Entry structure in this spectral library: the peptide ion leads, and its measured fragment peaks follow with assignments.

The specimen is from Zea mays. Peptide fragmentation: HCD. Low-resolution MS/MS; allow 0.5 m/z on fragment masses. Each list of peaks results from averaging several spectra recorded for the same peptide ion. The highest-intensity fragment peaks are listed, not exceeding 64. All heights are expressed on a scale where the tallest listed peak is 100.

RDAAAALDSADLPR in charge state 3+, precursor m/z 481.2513
132.28; 4
140.29; 3
157.20; 7 [y1-H2O]
158.20; 5
159.17; 3
175.27; 18 [y1]
183.26; 3
185.23; 8
201.26; 3
203.21; 3
229.28; 7
255.28; 17 [y2-NH3 or b2-NH3]
256.23; 4
272.32; 19 [y2]
274.18; 3
300.30; 3
311.79; 8
325.61; 3
343.26; 3 [b3]
368.43; 3
369.33; 3
382.73; 3
385.38; 43 [y3]
386.31; 8 [y3+i]
389.27; 3
398.42; 3
414.33; 10 [b4]
441.45; 4
457.38; 15 [a5]
468.40; 3
477.24; 5
484.46; 3
485.39; 43 [b5]
486.36; 6 [b5+i]
500.40; 37 [y4]
501.40; 6 [y4+i]
513.40; 13
514.38; 3
528.42; 35 [a6]
529.38; 7
544.57; 5
556.40; 100 [b6]
557.37; 18 [b6+i]
571.45; 21 [y5]
572.44; 4 [y5+i]
580.06; 11
628.59; 4
637.09; 16
641.50; 13 [y6-NH3 or a7]
642.55; 5
658.45; 35 [y6]
659.46; 6 [y6+i]
669.48; 15 [b7]
670.47; 3 [b7+i]
755.44; 12 [y7-H2O]
756.46; 4
773.47; 40 [y7]
774.46; 10 [y7+i]
784.50; 18 [b8]
785.47; 4 [b8+i]
818.53; 6
853.49; 6 [b9-H2O]
868.55; 3 [y8-H2O]
886.50; 4 [y8]
ID confidence: 99%